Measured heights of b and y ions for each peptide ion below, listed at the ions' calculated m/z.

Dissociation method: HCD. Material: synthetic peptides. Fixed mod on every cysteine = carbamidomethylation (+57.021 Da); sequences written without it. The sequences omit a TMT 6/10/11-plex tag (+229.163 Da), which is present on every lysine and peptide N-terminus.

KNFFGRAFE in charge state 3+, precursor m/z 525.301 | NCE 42
148.060 48 y1
294.218 34 b1²⁺
295.129 45 y2
351.239 58 b2²⁺
366.166 3 y3
424.773 100 b3²⁺
498.308 63 b4²⁺
522.267 8 y4
526.818 74 b5²⁺
579.289 35 y5
587.428 8 b1
726.357 35 y6
848.539 3 b3
873.425 18 y7
987.468 32 y8
1052.629 3 b5

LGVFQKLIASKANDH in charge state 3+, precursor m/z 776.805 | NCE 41
156.077 100 y1
271.104 20 y2
343.254 55 b1
385.147 13 y3
400.276 64 b2
456.184 16 y4
499.344 54 b3
566.368 54 b6²⁺
622.910 53 b7²⁺
646.413 26 b4
679.452 29 b8²⁺
714.971 16 b9²⁺
758.487 7 b10²⁺
774.471 24 b5
813.442 5 y5
900.474 17 y6
915.536 7 y12²⁺
971.511 25 y7
993.580 8 y14²⁺
1084.595 12 y8
1131.729 8 b6
1197.679 9 y9
1244.813 10 b7
1357.897 9 b8
1428.934 6 b9

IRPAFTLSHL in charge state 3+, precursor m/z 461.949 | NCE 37
132.102 9 y1
250.181 7 b2²⁺
269.161 25 y2
334.226 4 b4²⁺
343.254 8 b1
356.193 7 y3
407.760 9 b5²⁺
458.284 69 b6²⁺
499.355 3 b2
514.826 64 b7²⁺
558.342 100 b8²⁺
570.325 3 y5
626.872 3 b9²⁺
814.514 3 b5
915.561 16 b6
1028.645 6 b7
1115.677 6 b8

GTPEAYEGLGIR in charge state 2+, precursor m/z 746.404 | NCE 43
175.119 100 y1
287.192 68 b1
288.203 9 y2
345.224 14 y3
388.239 68 b2
458.309 10 y4
515.330 75 y5
614.335 62 b4
644.373 8 y6
685.372 64 b5
807.436 8 y7
848.435 15 b6
878.473 25 y8
977.478 11 b7
1007.516 6 y9
1034.499 15 b8
1104.568 24 y10
1147.583 2 b9
1204.605 3 b10
1205.616 3 y11
1317.689 4 b11

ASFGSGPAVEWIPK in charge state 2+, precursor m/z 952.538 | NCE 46
301.207 48 b1
376.276 37 y1
388.239 52 b2
473.328 100 y2
535.308 26 b3
586.413 4 y3
592.329 34 b4
679.361 32 b5
736.383 75 b6
833.435 9 b7
904.473 41 b8
1003.541 14 b9
1132.584 9 b10

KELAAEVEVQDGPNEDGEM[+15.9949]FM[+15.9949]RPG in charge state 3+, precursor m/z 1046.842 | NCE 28
173.092 4 y2
329.193 12 y3
358.739 2 b2²⁺
415.281 3 b3²⁺
450.800 5 b4²⁺
476.229 5 y4
486.318 5 b5²⁺
550.839 29 b6²⁺
587.428 1 b1
600.374 33 b7²⁺
623.297 6 y5
664.895 100 b8²⁺
706.284 13 y12²⁺
714.429 71 b9²⁺
716.471 2 b2
734.795 13 y13²⁺
770.332 6 y6
778.458 49 b10²⁺
792.309 5 y14²⁺
829.555 2 b3
835.972 85 b11²⁺
856.338 8 y15²⁺
864.483 29 b12²⁺
899.375 2 y7
900.592 3 b4
905.872 3 y16²⁺
913.009 2 b13²⁺
956.396 14 y8
970.030 4 b14²⁺
1034.552 8 b15²⁺
1071.423 9 y9
1092.065 12 b16²⁺
1100.672 7 b6
1120.576 1 b17²⁺
1185.097 4 b18²⁺
1199.740 6 b7
1200.466 3 y10
1258.615 3 b19²⁺
1314.509 1 y11
1328.783 9 b8
1332.149 1 b20²⁺
1411.562 5 y12
1427.851 7 b9
1468.583 11 y13
1555.910 2 b10
1583.610 6 y14
1670.937 3 b11
1711.669 2 y15
1727.958 2 b12

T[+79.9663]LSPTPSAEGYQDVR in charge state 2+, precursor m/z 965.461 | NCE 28
175.119 13 y1
274.187 100 y2
389.214 3 y3
411.184 31 b1
517.273 4 y4
524.268 8 b2
611.300 18 b3
737.358 21 y6
809.401 9 b5
937.437 5 y8
1121.522 28 y10
1193.565 7 b9
1222.570 3 y11
1319.623 53 y12
1406.655 21 y13
1519.739 23 y14

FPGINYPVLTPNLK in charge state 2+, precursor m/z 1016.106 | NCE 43
376.276 47 y1
377.239 100 b1
474.291 7 b2
489.360 23 y2
531.313 32 b3
603.403 8 y3
644.397 15 b4
700.456 85 y4
758.440 36 b5
801.503 17 y5
914.587 8 y6
921.503 14 b6
1013.656 1 y7
1018.556 2 b7
1110.708 10 y8
1117.624 4 b8
1230.708 2 b9
1273.772 2 y9
1331.756 1 b10

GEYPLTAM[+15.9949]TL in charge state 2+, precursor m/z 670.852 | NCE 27
233.150 63 y2
380.185 42 y3
416.234 12 b2
451.222 8 y4
552.270 14 y5
579.298 55 b3
762.407 15 y7
789.434 84 b5
890.482 88 b6
961.519 100 b7
1108.555 49 b8